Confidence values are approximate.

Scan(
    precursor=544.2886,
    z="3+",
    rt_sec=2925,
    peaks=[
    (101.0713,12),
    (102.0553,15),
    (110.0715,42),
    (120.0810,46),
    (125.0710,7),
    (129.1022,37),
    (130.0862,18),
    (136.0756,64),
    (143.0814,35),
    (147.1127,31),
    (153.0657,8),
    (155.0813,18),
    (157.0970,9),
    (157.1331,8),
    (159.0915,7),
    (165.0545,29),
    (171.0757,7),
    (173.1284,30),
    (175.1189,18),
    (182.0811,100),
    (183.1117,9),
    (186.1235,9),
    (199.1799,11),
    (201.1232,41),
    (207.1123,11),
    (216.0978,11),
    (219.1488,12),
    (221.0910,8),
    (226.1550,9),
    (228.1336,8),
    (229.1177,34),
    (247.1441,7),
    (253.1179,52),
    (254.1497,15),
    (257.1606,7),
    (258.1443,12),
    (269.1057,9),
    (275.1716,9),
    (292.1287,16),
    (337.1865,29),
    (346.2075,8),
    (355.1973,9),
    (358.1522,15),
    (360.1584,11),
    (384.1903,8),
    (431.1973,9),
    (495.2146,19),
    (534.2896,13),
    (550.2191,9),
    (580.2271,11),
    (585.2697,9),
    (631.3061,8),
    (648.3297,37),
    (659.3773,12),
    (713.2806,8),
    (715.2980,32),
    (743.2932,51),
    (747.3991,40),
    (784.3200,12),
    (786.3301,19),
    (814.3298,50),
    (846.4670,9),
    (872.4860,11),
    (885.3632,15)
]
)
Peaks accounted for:
| m/z | ion |
|---|---|
| 147.11 | y1 +K |
| 275.17 | y2 +Q |
| 346.21 | y3 +A |
| 534.29 | y5 +ST |
| 648.33 | y6 +N |
| 747.40 | y7 +V |
| 846.47 | y8 +V |
| 229.12 | b2 +VE |
| 360.16 | b3 +M |
| 431.20 | b4 +A |
| 585.27 | b6 +PG |
| 129.10 | y1-H2O |
| 130.09 | y1-NH3 |
| 257.16 | y2-H2O |
| 258.14 | y2-NH3 |
| 631.31 | y6-NH3 |
| 201.12 | a2 |
| 254.15 | internal PGV |
| 355.20 | internal PGVT |
| 101.07 | immonium Q |
| 102.06 | immonium E |
Rank 1: VEMAPGVTVVNSTAQK
ID confidence: almost certain
Modified residues: none; Chemical formula: C69H119N19O24S

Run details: Species: Drosophila melanogaster. Proteolytic enzyme: trypsin. MS/MS on Q Exactive, fragmentation by HCD.